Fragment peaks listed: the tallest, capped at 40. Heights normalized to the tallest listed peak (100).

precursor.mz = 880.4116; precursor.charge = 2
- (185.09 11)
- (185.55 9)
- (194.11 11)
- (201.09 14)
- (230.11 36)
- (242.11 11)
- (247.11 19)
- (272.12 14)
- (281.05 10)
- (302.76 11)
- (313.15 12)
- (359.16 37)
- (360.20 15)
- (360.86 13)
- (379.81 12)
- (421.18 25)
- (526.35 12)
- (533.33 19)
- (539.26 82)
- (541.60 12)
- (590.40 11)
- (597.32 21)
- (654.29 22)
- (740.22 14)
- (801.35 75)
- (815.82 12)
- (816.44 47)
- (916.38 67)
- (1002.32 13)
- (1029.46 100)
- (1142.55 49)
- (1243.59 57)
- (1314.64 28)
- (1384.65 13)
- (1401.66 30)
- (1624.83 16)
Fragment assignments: int AE 201.09, b3 230.11, int AAE 272.12, b4 359.16, y4 539.26, y5 654.29, y6 801.35, y7 916.38, y8 1029.46, y9 1142.55, y10 1243.59, y11 1314.64, y12 1401.66
Candidate: SAAESATLLDFDSNYR
Estimated confidence: 99%
Molecular formula: C75H114N20O29 | Mass error: +1.5 ppm | Matched intensity: 64% | Bond coverage: 10 of 15 | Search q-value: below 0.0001 | Protein match: DUF4412 domain-containing protein (CT1489, Q8KCD3) | Protein's organism: Chlorobaculum tepidum | Neutral mass: 1758.809 Da

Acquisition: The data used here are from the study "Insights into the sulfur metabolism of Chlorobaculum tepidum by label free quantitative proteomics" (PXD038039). The sample was prepared from Chlorobaculum tepidum TLS. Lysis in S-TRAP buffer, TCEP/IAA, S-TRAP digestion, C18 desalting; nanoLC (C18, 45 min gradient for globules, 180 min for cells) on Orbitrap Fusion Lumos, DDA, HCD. The proteins were cleaved with trypsin. Frag. method: HCD.